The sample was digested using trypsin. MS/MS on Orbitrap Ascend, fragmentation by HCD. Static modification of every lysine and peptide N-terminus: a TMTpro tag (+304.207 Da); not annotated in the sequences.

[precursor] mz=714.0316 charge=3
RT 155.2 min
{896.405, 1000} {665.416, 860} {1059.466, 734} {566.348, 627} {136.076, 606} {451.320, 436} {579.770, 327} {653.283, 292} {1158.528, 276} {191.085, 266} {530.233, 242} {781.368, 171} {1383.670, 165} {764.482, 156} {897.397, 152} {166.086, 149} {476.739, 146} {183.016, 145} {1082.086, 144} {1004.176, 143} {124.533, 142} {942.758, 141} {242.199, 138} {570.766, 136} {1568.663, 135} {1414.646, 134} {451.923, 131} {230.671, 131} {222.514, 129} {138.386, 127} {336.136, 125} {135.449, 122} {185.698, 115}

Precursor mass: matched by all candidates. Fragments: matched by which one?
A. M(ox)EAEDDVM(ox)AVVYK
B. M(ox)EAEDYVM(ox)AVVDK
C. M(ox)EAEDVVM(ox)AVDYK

Best fit: B

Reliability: 0.99
Fragment ions: 136.076 Y immonium; 451.320 y1; 566.348 y2; 665.416 y3; 764.482 y4; 781.368 b4; 896.405 b5; 1059.466 b6; 1158.528 b7